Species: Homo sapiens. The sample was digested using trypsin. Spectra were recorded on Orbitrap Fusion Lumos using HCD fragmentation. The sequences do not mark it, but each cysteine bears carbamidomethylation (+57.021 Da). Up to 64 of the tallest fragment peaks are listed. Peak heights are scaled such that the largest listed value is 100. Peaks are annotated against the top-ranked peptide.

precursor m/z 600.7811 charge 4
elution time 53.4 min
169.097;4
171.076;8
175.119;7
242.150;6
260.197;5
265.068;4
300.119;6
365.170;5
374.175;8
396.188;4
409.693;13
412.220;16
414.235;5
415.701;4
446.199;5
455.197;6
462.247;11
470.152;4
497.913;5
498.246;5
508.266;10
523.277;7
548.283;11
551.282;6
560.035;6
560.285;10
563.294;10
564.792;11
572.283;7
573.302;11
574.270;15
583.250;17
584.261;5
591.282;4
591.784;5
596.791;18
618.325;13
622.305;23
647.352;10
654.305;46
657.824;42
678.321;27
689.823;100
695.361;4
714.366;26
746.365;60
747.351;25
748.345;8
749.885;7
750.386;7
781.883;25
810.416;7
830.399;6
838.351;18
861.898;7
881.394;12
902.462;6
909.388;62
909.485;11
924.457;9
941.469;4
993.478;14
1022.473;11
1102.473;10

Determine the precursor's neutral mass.
Neutral mass = 4 × (m/z − 1.00728) = 2399.095 Da.

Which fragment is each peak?
y1 at 175.119 | y8^2 at 523.277 | y9^2 at 596.791 | y10^2 at 654.305 | y11^2 at 689.823 | y12^2 at 746.365 | y12^3 at 497.913 | y13^2 at 781.883 | y14^2 at 861.898 | b4 at 462.247 | b5 at 563.294 | b6 at 678.321 | b7 at 838.351 | b8 at 909.388 | b8^2 at 455.197 | b9 at 1022.473 | y9-64^2 at 564.792 | y10-64^2 at 622.305 | y11-64^2 at 657.824 | y12-64^2 at 714.366 | y13-64^2 at 749.885 | a8 at 881.394 | internal QI at 242.150 | y12^3+i at 498.246 | y13-64^2+i at 750.386

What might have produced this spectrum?
RGTFTDCALAN[Deamidated]M[Oxidation]TEQIRQDR
Confidence: 98%
Competing matches: n/a